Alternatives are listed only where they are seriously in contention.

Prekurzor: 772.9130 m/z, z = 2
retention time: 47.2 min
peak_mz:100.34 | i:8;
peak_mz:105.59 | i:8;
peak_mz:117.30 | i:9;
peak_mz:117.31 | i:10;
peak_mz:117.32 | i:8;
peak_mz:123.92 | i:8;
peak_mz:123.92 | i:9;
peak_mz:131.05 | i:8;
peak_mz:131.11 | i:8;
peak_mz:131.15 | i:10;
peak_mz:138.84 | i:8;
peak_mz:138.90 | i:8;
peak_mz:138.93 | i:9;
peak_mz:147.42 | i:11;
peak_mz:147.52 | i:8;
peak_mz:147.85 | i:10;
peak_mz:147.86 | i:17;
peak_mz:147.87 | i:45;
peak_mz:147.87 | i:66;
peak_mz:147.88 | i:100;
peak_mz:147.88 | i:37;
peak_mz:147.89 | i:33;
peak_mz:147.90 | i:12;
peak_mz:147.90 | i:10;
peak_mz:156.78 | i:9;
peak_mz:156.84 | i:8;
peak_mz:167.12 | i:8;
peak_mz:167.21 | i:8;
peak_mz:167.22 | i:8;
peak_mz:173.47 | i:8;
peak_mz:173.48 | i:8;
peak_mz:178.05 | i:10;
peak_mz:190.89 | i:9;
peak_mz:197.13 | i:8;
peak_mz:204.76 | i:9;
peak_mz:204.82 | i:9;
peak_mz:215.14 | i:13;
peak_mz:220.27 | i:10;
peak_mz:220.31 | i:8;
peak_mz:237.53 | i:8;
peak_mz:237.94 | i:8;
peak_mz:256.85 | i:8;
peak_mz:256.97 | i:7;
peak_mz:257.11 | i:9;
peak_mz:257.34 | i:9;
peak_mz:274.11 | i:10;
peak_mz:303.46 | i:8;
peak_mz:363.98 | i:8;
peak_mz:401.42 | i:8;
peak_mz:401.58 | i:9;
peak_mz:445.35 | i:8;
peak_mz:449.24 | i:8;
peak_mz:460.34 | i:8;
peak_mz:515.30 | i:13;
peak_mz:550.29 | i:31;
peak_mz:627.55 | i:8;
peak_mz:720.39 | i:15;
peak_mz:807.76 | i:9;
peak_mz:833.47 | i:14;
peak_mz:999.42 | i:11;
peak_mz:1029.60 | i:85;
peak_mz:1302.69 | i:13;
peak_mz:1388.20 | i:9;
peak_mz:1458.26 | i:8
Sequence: ELSGEPVIAVTGTSGK (very likely)
Error: +1.4 ppm
Cleavages seen: 6 of 15
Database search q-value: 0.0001
From protein: UDP-N-acetylmuramoylalanine--D-glutamate ligase (murD, Q728U6)
Measured neutral mass: 1543.811 Da
Order not shown by the fragments: E1-L2, S3-E5, P6-V7, A9-V10, G12-K16
Peak annotations:
a2	215.14
int(SGE)	274.11
y5	449.24
y11++	515.30
y6	550.29
y8	720.39
y9	833.47
y11	1029.60
y14	1302.69

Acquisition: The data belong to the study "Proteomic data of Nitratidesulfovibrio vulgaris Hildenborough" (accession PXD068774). Sampled organism(s): Nitratidesulfovibrio vulgaris str. Hildenborough. Sample details: strain: Hildenborough DSM 644; material: whole cell pellet; treatment: no sulfamethoxazole; dose: 0 µM; medium: hydrogen, acetate, sulfate; time: day 31, late stationary phase; extract: tryptic digest of crude extract. The protease here was trypsin. The instrument in this experiment was Orbitrap Fusion; ions were fragmented by HCD.